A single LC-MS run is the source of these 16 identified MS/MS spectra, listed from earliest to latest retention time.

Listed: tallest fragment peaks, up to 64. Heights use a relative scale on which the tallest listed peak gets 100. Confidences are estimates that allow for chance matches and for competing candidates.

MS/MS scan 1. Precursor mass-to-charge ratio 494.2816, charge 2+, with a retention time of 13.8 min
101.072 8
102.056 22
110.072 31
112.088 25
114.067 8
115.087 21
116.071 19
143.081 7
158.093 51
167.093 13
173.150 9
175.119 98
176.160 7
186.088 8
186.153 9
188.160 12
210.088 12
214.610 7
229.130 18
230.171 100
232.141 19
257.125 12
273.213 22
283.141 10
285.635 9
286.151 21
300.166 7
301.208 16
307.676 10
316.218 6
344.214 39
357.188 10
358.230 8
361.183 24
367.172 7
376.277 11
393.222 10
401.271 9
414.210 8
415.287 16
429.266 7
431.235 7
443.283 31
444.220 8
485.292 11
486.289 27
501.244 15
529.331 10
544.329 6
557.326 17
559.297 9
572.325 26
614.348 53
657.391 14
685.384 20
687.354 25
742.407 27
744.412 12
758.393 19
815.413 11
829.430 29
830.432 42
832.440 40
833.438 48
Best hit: [TMT6plex]-AGAGAGAGAR [99%]
Theoretical neutral mass: 986.5460 Da
Assigned peaks:
112.088	imm(R-NH3)
158.093	y1-NH3
175.119	y1
186.088	internal-GAG
229.130	y2-NH3
230.171	whole tag
257.125	internal-GAGA
273.213	a1
286.151	y3-NH3
301.208	b1
357.188	y4-NH3
358.230	b2
401.271	a3
414.210	y5-NH3
429.266	b3
431.235	y5
486.289	b4
529.331	a5
557.326	b5
559.297	y7
614.348	b6
657.391	a7
685.384	b7
687.354	y9
742.407	b8

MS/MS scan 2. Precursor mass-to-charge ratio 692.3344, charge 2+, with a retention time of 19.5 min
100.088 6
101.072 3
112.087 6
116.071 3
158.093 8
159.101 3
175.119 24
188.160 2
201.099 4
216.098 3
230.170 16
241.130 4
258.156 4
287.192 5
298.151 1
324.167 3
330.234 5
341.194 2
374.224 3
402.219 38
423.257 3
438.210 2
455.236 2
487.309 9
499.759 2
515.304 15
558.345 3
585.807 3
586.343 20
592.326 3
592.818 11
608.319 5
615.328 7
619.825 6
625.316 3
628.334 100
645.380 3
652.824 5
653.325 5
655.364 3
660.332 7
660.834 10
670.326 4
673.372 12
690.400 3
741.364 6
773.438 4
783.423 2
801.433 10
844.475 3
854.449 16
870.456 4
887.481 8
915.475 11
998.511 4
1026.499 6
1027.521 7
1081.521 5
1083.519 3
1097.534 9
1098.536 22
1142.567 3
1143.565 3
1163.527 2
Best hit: [TMT6plex]-GDIASQNM[Oxidation]M[Oxidation]R [99%]
Theoretical neutral mass: 1382.6485 Da
Assigned peaks:
101.072	imm(Q)
112.087	imm(R-NH3)
158.093	y1-NH3
175.119	y1
230.170	whole tag
258.156	y2-CH4SO
287.192	b1
374.224	a2
402.219	b2
487.309	a3
515.304	b3
558.345	a4
586.343	b4
645.380	a5
655.364	b5-H2O
660.332	parent-CH4SO^2
660.834	parent-CH4SO^2+i
673.372	b5
773.438	a6
783.423	b6-H2O
801.433	b6
887.481	a7
915.475	b7
998.511	b8-CH4SO

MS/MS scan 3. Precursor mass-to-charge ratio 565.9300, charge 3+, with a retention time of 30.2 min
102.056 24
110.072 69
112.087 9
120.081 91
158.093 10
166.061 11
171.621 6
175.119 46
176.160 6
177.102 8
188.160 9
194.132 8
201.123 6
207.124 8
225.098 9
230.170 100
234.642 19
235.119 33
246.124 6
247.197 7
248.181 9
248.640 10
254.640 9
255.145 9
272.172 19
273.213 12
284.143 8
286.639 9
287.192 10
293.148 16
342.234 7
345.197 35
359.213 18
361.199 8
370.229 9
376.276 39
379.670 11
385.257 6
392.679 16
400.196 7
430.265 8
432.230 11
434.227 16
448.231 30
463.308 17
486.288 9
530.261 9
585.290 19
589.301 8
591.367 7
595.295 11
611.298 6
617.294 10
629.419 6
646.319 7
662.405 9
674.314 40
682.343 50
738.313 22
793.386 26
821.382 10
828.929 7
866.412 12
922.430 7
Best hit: [TMT6plex]-GM[Oxidation]C[Carbamidomethyl]SGFEPHSWR [90%]
Theoretical neutral mass: 1694.7496 Da
Assigned peaks:
102.056	imm(E)
110.072	imm(H)
112.087	imm(R-NH3)
120.081	imm(F)
158.093	y1-NH3
175.119	y1
230.170	whole tag
284.143	y4-H2O^2
287.192	b1
293.148	y4^2
361.199	y2
370.229	b2-CH4SO
434.227	b2
448.231	y3
530.261	b3-CH4SO
585.290	y4
617.294	b4-CH4SO
674.314	b5-CH4SO
682.343	y5
738.313	b5
821.382	b6-CH4SO

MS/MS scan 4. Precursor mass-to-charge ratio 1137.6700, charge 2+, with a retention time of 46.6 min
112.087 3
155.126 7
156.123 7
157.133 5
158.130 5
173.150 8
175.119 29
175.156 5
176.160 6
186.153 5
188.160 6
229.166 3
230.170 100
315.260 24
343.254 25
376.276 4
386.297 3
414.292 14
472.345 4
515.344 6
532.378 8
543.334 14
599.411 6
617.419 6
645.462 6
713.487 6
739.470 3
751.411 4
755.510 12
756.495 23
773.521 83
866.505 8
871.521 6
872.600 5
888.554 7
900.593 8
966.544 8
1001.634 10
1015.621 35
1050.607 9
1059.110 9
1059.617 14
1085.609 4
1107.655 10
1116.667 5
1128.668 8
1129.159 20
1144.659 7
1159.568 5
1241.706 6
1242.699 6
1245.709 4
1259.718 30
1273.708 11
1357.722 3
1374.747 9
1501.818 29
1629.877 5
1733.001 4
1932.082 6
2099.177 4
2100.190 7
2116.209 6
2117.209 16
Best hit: [TMT6plex]-IAEK[TMT6plex]DEEIDQLK[TMT6plex]R [99%]
Theoretical neutral mass: 2273.3199 Da
Assigned peaks:
112.087	imm(R-NH3)
175.119	y1
230.170	whole tag
315.260	a1
343.254	b1
386.297	a2
414.292	b2
515.344	a3
532.378	y2
543.334	b3
599.411	internal-QLK[TMT6plex]
645.462	y3
751.411	b9^2
755.510	y4-H2O
756.495	y4-NH3
773.521	y4
866.505	y10^2
871.521	y5-NH3
872.600	a4
888.554	y5
900.593	b4
966.544	y12^2
1001.634	y6
1015.621	b5
1050.607	b12^2
1116.667	a6
1128.668	parent-H2O^2
1129.159	parent-NH3^2
1144.659	b6
1241.706	y8-H2O
1242.699	y8-NH3
1245.709	a7
1259.718	y8
1273.708	b7
1357.722	y9-NH3
1374.747	y9
1501.818	b9
1629.877	b10
1932.082	y12

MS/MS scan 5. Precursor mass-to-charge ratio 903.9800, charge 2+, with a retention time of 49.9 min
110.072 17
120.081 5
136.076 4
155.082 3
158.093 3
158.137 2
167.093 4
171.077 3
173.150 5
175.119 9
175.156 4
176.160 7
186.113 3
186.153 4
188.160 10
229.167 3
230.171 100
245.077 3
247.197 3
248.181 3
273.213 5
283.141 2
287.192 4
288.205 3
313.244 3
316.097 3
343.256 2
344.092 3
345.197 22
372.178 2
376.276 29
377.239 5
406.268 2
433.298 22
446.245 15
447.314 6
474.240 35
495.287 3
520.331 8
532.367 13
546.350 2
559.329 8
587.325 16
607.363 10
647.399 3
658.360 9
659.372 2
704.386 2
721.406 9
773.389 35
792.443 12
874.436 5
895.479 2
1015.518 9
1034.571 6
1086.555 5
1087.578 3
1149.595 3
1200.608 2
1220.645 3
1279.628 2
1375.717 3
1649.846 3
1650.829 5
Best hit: [TMT6plex]-DELADEIANSSGK[TMT6plex] [99%]
Theoretical neutral mass: 1805.9413 Da
Assigned peaks:
230.171	whole tag
245.077	internal-DE
345.197	b1
376.276	y1
433.298	y2
446.245	a2
474.240	b2
520.331	y3
559.329	a3
587.325	b3
607.363	y4
658.360	b4
721.406	y5
773.389	b5
792.443	y6
1015.518	b7
1034.571	y8
1086.555	b8
1149.595	y9
1200.608	b9
1220.645	y10

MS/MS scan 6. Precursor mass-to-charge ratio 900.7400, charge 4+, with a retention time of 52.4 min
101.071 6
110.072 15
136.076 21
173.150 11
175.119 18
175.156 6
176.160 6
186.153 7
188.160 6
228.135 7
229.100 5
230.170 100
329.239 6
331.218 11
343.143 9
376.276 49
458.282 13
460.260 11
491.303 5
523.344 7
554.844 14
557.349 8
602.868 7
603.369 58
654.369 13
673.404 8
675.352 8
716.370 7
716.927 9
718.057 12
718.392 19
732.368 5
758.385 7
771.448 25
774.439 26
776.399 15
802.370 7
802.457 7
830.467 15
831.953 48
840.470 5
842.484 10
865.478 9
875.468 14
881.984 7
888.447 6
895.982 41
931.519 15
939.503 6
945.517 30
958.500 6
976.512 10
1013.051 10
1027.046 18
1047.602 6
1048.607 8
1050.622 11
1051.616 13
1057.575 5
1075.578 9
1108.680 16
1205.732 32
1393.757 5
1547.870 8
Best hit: [TMT6plex]-TEGGTTVTVK[TMT6plex]DDQVYPMNPPK[TMT6plex]YDK[TMT6plex] [90%]
Theoretical neutral mass: 3598.9364 Da
Assigned peaks:
101.071	imm(Q)
136.076	imm(Y)
228.135	internal-QV
229.100	internal-PM
230.170	whole tag
331.218	b1
343.143	internal-PMN
376.276	y1
460.260	b2
491.303	y2
554.844	y5^2
603.369	y6^2
654.369	y3
673.404	internal-TVK[TMT6plex]D
675.352	b5
716.927	b10^2
758.385	b6-H2O
774.439	b11^2
776.399	b6
830.467	internal-PPK[TMT6plex]YD
831.953	b12^2
875.468	b7
895.982	b13^2
945.517	b14^2
958.500	b8-H2O
976.512	b8
1027.046	b15^2
1057.575	b9-H2O
1075.578	b9
1108.680	y5
1205.732	y6
1547.870	b11

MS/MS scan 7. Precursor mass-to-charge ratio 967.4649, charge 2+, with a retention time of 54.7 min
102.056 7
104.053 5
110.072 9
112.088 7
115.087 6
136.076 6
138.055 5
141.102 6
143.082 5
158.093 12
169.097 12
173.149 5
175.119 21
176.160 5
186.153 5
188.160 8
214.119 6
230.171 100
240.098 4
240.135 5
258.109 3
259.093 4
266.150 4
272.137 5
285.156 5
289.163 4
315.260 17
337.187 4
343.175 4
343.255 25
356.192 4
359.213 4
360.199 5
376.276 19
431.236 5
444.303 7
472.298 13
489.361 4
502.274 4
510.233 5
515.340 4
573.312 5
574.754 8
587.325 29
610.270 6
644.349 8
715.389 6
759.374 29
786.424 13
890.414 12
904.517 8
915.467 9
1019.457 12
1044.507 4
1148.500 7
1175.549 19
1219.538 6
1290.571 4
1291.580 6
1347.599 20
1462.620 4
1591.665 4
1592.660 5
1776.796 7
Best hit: [TMT6plex]-LEDGDMEEAAAAAAAGGR [99%]
Theoretical neutral mass: 1932.9050 Da
Assigned peaks:
102.056	imm(E)
104.053	imm(M)
112.088	imm(R-NH3)
115.087	internal-AA-CO
143.082	internal-AA
158.093	y1-NH3
175.119	y1
214.119	internal-AAA
230.171	whole tag
259.093	internal-EE
272.137	y3-NH3
285.156	internal-AAAA
289.163	y3
315.260	a1
343.175	y4-NH3
343.255	b1
360.199	y4
431.236	y5
444.303	a2
472.298	b2
502.274	y6
573.312	y7
587.325	b3
644.349	b4
715.389	y9
759.374	b5
786.424	y10
890.414	b6
915.467	y11
1019.457	b7
1044.507	y12
1148.500	b8
1175.549	y13
1219.538	b9
1290.571	b10
1291.580	b10+i
1347.599	y15
1462.620	y16
1591.665	y17
1592.660	y17+i

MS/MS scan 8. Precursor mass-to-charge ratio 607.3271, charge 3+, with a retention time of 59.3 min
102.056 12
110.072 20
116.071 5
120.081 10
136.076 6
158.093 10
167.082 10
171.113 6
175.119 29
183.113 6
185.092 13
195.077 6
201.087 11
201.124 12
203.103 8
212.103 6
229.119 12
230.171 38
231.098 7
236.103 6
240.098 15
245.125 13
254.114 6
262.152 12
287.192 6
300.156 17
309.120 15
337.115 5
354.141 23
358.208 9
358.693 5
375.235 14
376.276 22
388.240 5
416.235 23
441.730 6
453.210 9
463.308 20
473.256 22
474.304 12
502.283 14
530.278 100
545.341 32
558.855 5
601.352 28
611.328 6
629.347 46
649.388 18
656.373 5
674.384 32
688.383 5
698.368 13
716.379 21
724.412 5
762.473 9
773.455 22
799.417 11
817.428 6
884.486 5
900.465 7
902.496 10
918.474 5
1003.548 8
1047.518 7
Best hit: [TMT6plex]-GENVSTTEVEAVLSR [99%]
Theoretical neutral mass: 1818.9526 Da
Assigned peaks:
102.056	imm(E)
158.093	y1-NH3
171.113	internal-AV
175.119	y1
183.113	internal-LS-H2O
185.092	internal-TT-H2O
201.087	internal-EA
201.124	internal-LS
203.103	internal-TT
229.119	internal-EV
230.171	whole tag
231.098	internal-TE
245.125	y2-NH3
262.152	y2
287.192	b1
300.156	internal-VEA
358.208	y3-NH3
375.235	y3
388.240	a2
416.235	b2
474.304	y4
530.278	b3
545.341	y5
601.352	a4
629.347	b4
656.373	y6-H2O
674.384	y6
688.383	a5
698.368	b5-H2O
716.379	b5
773.455	y7
799.417	b6-H2O
817.428	b6
884.486	y8-H2O
900.465	b7-H2O
902.496	y8
918.474	b7
1003.548	y9
1047.518	b8

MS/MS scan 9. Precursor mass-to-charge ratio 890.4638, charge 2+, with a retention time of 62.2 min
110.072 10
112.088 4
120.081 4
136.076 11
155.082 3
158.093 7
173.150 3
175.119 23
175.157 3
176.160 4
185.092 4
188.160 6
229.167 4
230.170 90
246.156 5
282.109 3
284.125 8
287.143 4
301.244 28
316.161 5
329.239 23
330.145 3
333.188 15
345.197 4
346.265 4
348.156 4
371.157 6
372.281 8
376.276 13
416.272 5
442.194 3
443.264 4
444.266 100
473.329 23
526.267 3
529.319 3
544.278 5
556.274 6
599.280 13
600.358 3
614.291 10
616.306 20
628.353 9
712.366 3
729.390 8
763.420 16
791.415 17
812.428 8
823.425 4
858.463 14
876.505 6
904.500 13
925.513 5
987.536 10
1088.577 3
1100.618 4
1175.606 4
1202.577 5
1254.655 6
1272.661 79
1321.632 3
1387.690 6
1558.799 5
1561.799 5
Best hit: [TMT6plex]-VDPSYLM[Oxidation]LPGESAR [99%]
Theoretical neutral mass: 1778.9076 Da
Assigned peaks:
112.088	imm(R-NH3)
136.076	imm(Y)
155.082	internal-PG
158.093	y1-NH3
175.119	y1
185.092	internal-PS
230.170	whole tag
246.156	y2
284.125	internal-PGE
301.244	a1
316.161	y3-NH3
329.239	b1
330.145	internal-PSY-H2O
333.188	y3
348.156	internal-PSY
371.157	internal-PGES
416.272	a2
442.194	internal-PGESA
444.266	b2
599.280	y6-NH3
600.358	a4
616.306	y6
628.353	b4
712.366	y7-NH3
729.390	y7
763.420	a5
791.415	b5
812.428	y8-CH4SO
858.463	parent-CH4SO^2
876.505	a6
904.500	b6
925.513	y9-CH4SO
987.536	b7-CH4SO
1088.577	y10-CH4SO
1100.618	b8-CH4SO
1175.606	y11-CH4SO
1272.661	y12-CH4SO
1387.690	y13-CH4SO

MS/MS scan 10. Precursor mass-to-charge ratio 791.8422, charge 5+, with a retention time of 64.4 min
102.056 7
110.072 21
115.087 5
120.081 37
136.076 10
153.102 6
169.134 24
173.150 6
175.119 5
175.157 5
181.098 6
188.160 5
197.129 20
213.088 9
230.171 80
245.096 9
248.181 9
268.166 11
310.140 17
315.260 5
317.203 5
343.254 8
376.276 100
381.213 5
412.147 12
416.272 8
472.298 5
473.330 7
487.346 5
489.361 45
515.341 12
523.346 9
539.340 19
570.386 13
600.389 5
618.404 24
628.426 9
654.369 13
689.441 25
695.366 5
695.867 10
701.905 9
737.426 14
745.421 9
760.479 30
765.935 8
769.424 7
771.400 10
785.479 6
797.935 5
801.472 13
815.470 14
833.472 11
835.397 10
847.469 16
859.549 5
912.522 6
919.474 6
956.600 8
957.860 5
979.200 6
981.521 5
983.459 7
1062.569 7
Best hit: [TMT6plex]-SVVLM[Oxidation]SHLGRPDGVPM[Oxidation]PDK[TMT6plex]YSLEPVAAELK[TMT6plex] [90%]
Theoretical neutral mass: 3954.1567 Da
Assigned peaks:
102.056	imm(E)
110.072	imm(H)
136.076	imm(Y)
169.134	internal-VP-CO
197.129	internal-VP
213.088	internal-PD
230.171	whole tag
245.096	internal-PM[Oxidation]
268.166	internal-PVA
317.203	b1
376.276	y1
416.272	b2
487.346	a3
489.361	y2
515.341	b3
600.389	y3-H2O
618.404	y3
628.426	b4
689.441	y4
760.479	y5
769.424	b12^2
797.935	b13^2
847.469	b14^2
859.549	y6
956.600	y7

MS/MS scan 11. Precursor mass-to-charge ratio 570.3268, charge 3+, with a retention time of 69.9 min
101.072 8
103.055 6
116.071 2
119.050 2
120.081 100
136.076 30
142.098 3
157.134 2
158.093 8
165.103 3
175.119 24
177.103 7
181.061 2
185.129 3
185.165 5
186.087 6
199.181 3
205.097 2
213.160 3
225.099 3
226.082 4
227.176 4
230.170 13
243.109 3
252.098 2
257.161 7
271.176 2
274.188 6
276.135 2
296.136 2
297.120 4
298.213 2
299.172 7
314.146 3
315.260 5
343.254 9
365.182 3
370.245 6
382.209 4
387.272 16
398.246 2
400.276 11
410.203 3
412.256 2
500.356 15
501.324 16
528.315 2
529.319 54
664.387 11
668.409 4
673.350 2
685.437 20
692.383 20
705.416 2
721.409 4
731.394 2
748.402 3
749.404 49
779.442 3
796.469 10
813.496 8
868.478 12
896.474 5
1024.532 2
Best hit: [TMT6plex]-LGEYGFQNAILVR [85%]; alternatively [TMT6plex]-LGEYGFQNALIVR [15%]
Mass alone cannot separate the I and L versions.
Theoretical neutral mass: 1707.9511 Da
Assigned peaks (top candidate):
101.072	imm(Q)
120.081	imm(F)
136.076	imm(Y)
157.134	internal-AI-CO
158.093	y1-NH3
175.119	y1
177.103	internal-GF-CO
185.129	internal-AI
185.165	internal-LV-CO
186.087	internal-NA
199.181	internal-IL-CO
205.097	internal-GF
213.160	internal-LV
227.176	internal-IL
230.170	whole tag
243.109	internal-QN
257.161	y2-NH3
274.188	y2
276.135	internal-FQ
298.213	internal-AIL
299.172	internal-NAI
314.146	internal-QNA
315.260	a1
343.254	b1
370.245	y3-NH3
387.272	y3
400.276	b2
412.256	internal-NAIL
500.356	y4
501.324	a3
529.319	b3
664.387	a4
668.409	y6-NH3
685.437	y6
692.383	b4
721.409	a5
731.394	b5-H2O
749.404	b5
796.469	y7-NH3
813.496	y7
868.478	a6
896.474	b6
1024.532	b7

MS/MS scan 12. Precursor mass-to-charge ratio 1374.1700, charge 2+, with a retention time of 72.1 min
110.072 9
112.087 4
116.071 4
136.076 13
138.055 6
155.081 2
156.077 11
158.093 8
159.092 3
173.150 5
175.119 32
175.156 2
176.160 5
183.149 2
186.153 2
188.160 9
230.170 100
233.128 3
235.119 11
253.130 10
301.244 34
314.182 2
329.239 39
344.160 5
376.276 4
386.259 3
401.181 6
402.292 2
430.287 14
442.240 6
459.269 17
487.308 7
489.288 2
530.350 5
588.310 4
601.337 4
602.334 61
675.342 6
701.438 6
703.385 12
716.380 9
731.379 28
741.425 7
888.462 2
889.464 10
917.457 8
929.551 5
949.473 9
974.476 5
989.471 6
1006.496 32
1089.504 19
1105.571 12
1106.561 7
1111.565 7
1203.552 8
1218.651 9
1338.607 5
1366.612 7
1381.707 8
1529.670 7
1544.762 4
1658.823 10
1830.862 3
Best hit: [TMT6plex]-VTGDEWGDNYYLVGPYTEQGVR [99%]
Theoretical neutral mass: 2746.3078 Da
Assigned peaks:
112.087	imm(R-NH3)
136.076	imm(Y)
155.081	internal-GP
158.093	y1-NH3
159.092	imm(W)
175.119	y1
230.170	whole tag
301.244	a1
314.182	y3-NH3
329.239	b1
402.292	a2
430.287	b2
442.240	y4-NH3
459.269	y4
487.308	b3
588.310	y5
602.334	b4
703.385	a5
731.379	b5
889.464	a6
917.457	b6
949.473	y8
974.476	b7
989.471	y9-NH3
1006.496	y9
1089.504	b8
1105.571	y10
1203.552	b9
1218.651	y11
1366.612	b10
1381.707	y12
1529.670	b11
1544.762	y13
1658.823	y14
1830.862	y16

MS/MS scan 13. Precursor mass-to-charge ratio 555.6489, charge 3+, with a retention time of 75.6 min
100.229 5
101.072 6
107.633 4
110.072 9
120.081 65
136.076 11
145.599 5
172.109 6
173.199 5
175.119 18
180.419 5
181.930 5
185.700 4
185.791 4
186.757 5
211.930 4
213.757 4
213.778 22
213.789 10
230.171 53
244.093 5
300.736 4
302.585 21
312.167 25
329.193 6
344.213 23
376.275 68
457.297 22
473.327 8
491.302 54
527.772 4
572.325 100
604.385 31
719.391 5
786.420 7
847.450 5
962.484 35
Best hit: [TMT6plex]-NLDFQDVLDK[TMT6plex] [99%]
Theoretical neutral mass: 1663.9187 Da
Assigned peaks:
101.072	imm(Q)
120.081	imm(F)
230.171	whole tag
244.093	internal-QD
344.213	b1
376.275	y1
457.297	b2
491.302	y2
572.325	b3
604.385	y3
719.391	b4
847.450	b5
962.484	b6

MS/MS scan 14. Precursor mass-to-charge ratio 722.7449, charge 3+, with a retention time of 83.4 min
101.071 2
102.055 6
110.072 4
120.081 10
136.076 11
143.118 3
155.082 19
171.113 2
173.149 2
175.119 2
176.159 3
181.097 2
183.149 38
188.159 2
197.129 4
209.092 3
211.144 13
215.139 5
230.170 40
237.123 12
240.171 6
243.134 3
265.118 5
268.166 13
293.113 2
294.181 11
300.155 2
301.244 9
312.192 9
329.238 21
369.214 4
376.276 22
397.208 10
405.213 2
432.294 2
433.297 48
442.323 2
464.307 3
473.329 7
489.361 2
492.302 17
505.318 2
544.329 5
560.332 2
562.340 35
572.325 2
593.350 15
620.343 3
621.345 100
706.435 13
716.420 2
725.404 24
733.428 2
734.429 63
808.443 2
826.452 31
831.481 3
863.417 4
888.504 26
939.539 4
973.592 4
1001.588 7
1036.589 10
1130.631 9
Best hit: [TMT6plex]-VYEIPGLEPITYEGK[TMT6plex] [99%]
Theoretical neutral mass: 2165.2026 Da
Assigned peaks:
102.055	imm(E)
136.076	imm(Y)
143.118	internal-GL-CO
155.082	internal-PG
171.113	internal-GL
183.149	internal-IP-CO
197.129	internal-IT-H2O
211.144	internal-IP
215.139	internal-IT
230.170	whole tag
237.123	internal-TY-CO
243.134	internal-EI
265.118	internal-TY
268.166	internal-IPG
293.113	internal-YE
294.181	internal-PIT-H2O
300.155	internal-GLE
301.244	a1
312.192	internal-PIT
329.238	b1
376.276	y1
397.208	internal-EIPG
405.213	y5-NH3^2
433.297	y2
464.307	a2
492.302	b2
544.329	y3-H2O
562.340	y3
593.350	a3
621.345	b3
706.435	a4
716.420	b4-H2O
725.404	y4
734.429	b4
808.443	y5-H2O
826.452	y5
831.481	b5
888.504	b6
939.539	y6
973.592	a7
1001.588	b7
1036.589	y7
1130.631	b8

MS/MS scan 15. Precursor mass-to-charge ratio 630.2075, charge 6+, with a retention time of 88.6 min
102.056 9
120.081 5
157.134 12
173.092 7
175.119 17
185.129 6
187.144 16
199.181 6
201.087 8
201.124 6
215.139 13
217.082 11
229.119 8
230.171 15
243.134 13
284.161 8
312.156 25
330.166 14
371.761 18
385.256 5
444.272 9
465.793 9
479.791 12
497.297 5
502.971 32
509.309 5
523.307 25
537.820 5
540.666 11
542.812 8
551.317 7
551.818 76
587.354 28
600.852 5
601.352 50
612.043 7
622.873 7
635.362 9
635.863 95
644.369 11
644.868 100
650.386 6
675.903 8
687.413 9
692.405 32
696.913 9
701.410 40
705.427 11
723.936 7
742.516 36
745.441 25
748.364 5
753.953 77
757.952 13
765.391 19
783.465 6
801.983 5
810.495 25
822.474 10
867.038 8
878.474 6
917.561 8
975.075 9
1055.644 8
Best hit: [TMT6plex]-K[TMT6plex]EGNASGVSLLEALDTILPPTRPTDK[TMT6plex]PLR [99%]
Theoretical neutral mass: 3775.1816 Da
Assigned peaks:
102.056	imm(E)
157.134	internal-AL-CO
173.092	internal-EA-CO
175.119	y1
185.129	internal-AL
187.144	internal-TI-CO
201.087	internal-EA
201.124	internal-SL
215.139	internal-TI
217.082	internal-DT
229.119	internal-LD
230.171	whole tag
243.134	internal-LE
312.156	internal-LDT-H2O
330.166	internal-LDT
371.761	y4^2
385.256	y3
444.272	b4^2
479.791	b5^2
502.971	y11^3
523.307	b6^2
540.666	y12^3
542.812	b7-H2O^2
551.818	b7^2
601.352	b8^2
612.043	y14^3
635.863	b9-H2O^2
644.868	b9^2
650.386	y15^3
692.405	b10-H2O^2
696.913	y10-NH3^2
701.410	b10^2
705.427	y10^2
742.516	y4
745.441	y11-NH3^2
753.953	y11^2
757.952	b11^2
801.983	y12-NH3^2
810.495	y12^2
822.474	b12^2
867.038	y13^2
917.561	y14^2
975.075	y15^2
1055.644	y7

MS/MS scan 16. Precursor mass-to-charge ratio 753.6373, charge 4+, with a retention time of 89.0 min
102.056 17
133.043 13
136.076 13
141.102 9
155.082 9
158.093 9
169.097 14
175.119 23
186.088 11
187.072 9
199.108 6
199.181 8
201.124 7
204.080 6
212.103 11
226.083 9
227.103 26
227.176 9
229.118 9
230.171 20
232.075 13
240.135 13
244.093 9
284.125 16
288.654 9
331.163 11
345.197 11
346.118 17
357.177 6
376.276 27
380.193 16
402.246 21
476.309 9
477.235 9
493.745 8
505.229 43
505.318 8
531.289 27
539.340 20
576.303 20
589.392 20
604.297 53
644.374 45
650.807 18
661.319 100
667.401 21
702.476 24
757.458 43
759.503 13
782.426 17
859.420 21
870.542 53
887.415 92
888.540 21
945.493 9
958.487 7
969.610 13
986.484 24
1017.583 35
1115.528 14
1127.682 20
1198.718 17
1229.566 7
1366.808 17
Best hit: [TMT6plex]-DC[Carbamidomethyl]VGPEVENAC[Carbamidomethyl]ANPAAGTVILLENLR [99%]
Theoretical neutral mass: 3010.5055 Da
Assigned peaks:
102.056	imm(E)
133.043	imm(C(cam))
141.102	internal-PA-CO
155.082	internal-GP
158.093	y1-NH3
169.097	internal-PA
175.119	y1
186.088	internal-NA
199.108	internal-PE-CO
199.181	internal-IL-CO
201.124	internal-TV
204.080	internal-AC[Carbamidomethyl]-CO
212.103	internal-NP
226.083	internal-EN-H2O
227.103	internal-PE
227.176	internal-IL
229.118	internal-EV
230.171	whole tag
232.075	internal-AC[Carbamidomethyl]
240.135	internal-PAA
244.093	internal-EN
284.125	internal-GPE
345.197	b1
346.118	internal-NAC[Carbamidomethyl]
357.177	internal-LEN
402.246	y3
476.309	y8-H2O^2
477.235	a2
505.229	b2
531.289	y4
576.303	a3
604.297	b3
644.374	y5
661.319	b4
757.458	y6
859.420	a6
870.542	y7
887.415	b6
958.487	a7
969.610	y8
986.484	b7
1115.528	b8
1127.682	y10
1198.718	y11
1229.566	b9
1366.808	y13

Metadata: The specimen is from Mus musculus. The sample: material: skeletal muscle. The peptides result from digestion with trypsin. The data come from Q Exactive HF.